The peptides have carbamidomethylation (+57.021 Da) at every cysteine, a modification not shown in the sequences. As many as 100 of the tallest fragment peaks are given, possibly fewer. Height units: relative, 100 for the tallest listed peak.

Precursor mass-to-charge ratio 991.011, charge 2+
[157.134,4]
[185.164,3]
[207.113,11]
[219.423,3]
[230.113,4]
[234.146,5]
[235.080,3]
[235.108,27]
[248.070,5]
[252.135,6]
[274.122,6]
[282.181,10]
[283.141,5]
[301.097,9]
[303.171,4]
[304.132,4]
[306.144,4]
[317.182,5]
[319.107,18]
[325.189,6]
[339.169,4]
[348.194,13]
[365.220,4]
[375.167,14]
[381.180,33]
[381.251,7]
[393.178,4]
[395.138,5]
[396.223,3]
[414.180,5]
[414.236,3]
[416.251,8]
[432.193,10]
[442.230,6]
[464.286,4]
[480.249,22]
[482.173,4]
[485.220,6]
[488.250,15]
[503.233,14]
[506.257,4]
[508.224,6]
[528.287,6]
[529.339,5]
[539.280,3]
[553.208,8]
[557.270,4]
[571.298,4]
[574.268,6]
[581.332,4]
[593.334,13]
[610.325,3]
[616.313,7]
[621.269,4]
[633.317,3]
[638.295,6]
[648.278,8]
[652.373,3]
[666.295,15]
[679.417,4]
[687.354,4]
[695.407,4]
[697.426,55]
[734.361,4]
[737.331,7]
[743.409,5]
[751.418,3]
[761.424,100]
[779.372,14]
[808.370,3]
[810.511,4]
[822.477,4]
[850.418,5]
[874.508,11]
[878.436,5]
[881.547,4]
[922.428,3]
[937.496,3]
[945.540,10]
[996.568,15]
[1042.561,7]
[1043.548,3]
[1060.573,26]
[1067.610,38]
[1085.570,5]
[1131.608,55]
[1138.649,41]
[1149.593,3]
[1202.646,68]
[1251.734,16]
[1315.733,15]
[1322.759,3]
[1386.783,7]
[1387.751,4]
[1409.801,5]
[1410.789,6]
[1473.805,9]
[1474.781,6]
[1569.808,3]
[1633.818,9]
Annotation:
234.146,y2 +SK
381.180,y3 +M[+15.9949]
480.249,y4 +V
593.334,y5 +L
761.424,y7 +PA
874.508,y8 +L
945.540,y9 +A
1060.573,y10 +S[+27.9949]
1131.608,y11 +A
1202.646,y12 +A
1315.733,y13 +L
1386.783,y14 +A
1473.805,y15 +S
1633.818,y16 +C
235.108,b2 +YA
348.194,b3 +I
508.224,b4 +C
666.295,b6 +SA
779.372,b7 +L
850.418,b8 +A
317.182,y3-CH4SO
416.251,y4-CH4SO
529.339,y5-CH4SO
697.426,y7-CH4SO
743.409,y7-H2O
810.511,y8-CH4SO
881.547,y9-CH4SO
996.568,y10-CH4SO
1042.561,y10-H2O
1043.548,y10-NH3
1067.610,y11-CH4SO
1138.649,y12-CH4SO
1251.734,y13-CH4SO
1409.801,y15-CH4SO
648.278,b6-H2O
207.113,a2
638.295,a6
248.070,int CS
274.122,int IC
282.181,int ALP
301.097,int CSA-H2O
319.107,int CSA
381.251,int PALV
432.193,int AICS
528.287,int PALVM[+15.9949]
Possible sequences: {"YAICSALAAS[+27.9949]ALPALVM[+15.9949]SK": 0.90}
Modified residues: formylation on S10 and oxidation on M17; Molecular formula: C87H145N21O27S2; Theoretical neutral mass: 1980.0060 Da; Share of listed intensity explained: 75%; Cleavages seen: 15 of 18; Protein: Large ribosomal subunit protein uL4 (Rpl4, Q9D8E6); Residues whose order the peaks leave open: Y1-A2, P13-A14, S18-K19

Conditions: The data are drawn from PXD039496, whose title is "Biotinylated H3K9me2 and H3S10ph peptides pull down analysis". Biological source: Mus musculus. Sample details: strain: EGFP-SSC cell line; material: spermatogonial stem cell lysate; treatment: H3K9me2 peptide bait; time: 48 h differentiation co-culture; extract: biotin-streptavidin peptide pull-down, on-bead digest. Digestion protease: trypsin. Mass spectrometer: Orbitrap Fusion Lumos. Processing: isotope clusters collapsed and converted to charge 1; other peaks left as measured.